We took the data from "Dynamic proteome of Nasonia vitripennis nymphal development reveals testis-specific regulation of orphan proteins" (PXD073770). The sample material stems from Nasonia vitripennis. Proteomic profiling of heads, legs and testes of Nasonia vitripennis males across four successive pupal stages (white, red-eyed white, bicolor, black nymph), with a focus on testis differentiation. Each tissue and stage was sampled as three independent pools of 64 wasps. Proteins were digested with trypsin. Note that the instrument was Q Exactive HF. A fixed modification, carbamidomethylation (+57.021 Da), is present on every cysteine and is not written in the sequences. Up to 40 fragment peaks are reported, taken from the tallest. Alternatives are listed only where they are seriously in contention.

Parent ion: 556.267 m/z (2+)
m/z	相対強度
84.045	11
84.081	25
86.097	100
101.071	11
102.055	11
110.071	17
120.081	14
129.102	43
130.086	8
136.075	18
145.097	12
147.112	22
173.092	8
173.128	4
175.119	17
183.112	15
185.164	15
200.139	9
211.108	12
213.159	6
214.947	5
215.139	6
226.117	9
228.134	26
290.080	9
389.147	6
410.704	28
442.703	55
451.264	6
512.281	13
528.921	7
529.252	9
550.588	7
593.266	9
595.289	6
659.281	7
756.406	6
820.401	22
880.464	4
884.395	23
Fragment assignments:
y1: 147.11
y5: 659.28
y7: 884.40
y7^2: 442.70
b2: 228.13
y1-H2O: 129.10
y1-NH3: 130.09
y5-CH4SO: 595.29
y7-CH4SO: 820.40
y7-CH4SO^2: 410.70
b2-NH3: 211.11
a2: 200.14
int PQ: 226.12
Imm-Q-NH3: 84.05
Imm-K-NH3: 84.08
Imm-L/I: 86.10
Imm-Q: 101.07
Imm-F: 120.08
Peptide candidates: {"LNPQM[Oxidation]AFM[Oxidation]K": 0.90}
Elemental formula: C48H78N12O14S2
Calculated mass: 1110.5202 Da
Protein: Peroxisomal multifunctional enzyme type 2 (100123018, A0A7M7G8S9)
Precursor neutral mass: 1110.519 Da